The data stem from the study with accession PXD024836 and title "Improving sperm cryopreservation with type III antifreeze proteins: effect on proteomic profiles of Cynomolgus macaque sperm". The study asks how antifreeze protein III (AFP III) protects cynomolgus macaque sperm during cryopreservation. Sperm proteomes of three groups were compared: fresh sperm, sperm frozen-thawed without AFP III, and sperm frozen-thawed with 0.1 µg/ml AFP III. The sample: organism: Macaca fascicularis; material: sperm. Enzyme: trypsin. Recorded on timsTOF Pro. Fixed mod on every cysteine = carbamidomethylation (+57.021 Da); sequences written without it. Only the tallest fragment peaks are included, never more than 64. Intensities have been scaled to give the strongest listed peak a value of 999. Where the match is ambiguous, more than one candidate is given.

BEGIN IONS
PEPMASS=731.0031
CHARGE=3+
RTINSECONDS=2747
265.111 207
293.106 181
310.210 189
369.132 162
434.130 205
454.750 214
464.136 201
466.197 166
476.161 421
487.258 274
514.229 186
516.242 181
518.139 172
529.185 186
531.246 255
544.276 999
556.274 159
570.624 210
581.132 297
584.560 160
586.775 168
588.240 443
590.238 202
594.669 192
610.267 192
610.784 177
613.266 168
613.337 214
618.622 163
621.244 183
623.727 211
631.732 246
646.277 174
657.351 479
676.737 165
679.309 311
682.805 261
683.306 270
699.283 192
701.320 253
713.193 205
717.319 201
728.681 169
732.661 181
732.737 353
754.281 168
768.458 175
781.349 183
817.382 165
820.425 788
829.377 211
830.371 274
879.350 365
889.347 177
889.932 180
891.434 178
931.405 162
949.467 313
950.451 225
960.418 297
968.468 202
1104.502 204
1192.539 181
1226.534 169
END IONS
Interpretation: ICDAQIQYSYEYLGNTPR
P(correct): 90%
Alternatives: none close
Theoretical neutral mass: 2190.0052 Da; Mass error: -8.1 ppm; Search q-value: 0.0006; Measured neutral mass: 2189.987 Da; Peptide ends: one end was not made by the enzyme
Fragment ions: {"487.26": "y4", "544.28": "y5", "820.43": "y7", "949.47": "y8", "588.24": "b5", "701.32": "b6", "829.38": "b7", "683.31": "b6-H2O"}